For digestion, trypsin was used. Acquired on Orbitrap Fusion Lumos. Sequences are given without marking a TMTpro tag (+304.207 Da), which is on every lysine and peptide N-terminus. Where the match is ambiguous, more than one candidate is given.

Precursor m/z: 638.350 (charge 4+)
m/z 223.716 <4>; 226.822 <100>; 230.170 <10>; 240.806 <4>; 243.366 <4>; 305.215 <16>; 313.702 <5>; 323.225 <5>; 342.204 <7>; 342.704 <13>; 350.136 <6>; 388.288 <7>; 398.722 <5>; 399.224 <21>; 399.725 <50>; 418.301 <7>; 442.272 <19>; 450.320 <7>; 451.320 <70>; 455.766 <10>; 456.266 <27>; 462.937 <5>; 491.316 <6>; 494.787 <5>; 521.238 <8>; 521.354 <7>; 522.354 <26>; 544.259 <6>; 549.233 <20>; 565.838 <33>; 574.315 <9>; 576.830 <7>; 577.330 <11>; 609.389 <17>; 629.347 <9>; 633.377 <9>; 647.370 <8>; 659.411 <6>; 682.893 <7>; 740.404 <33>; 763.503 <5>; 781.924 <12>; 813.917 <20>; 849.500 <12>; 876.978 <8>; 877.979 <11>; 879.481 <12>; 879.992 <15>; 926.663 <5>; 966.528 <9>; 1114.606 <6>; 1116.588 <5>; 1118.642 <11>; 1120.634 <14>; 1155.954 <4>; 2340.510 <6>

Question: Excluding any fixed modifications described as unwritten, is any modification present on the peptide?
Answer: Yes. On the peptide: oxidation on M8.

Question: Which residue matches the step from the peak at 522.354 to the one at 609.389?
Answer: The observed gap, 87.035, agrees with the residue mass of serine (S), 87.032.

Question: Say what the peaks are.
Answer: 305.215 cleaved tag; 350.136 YAD internal; 451.320 y1; 522.354 y2; 565.838 b4++; 609.389 y3; 647.370 b5++; 682.893 b6++; 740.404 b7++; 813.917 b8++

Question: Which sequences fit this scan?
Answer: ETYKYADM(+15.99)LAMSAK
Reliability: fairly confident
Also possible: ETYKYADMLAM(+15.99)SAK [doubtful]

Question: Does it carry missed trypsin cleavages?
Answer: The sequence shows 1: after K4.

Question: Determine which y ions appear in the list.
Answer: y1, y2 and y3.

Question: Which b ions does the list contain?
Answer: b4, b5, b6, b7 and b8.

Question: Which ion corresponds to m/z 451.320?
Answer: What appears at m/z 451.320 is y1, namely the last residue (K), charge 1+.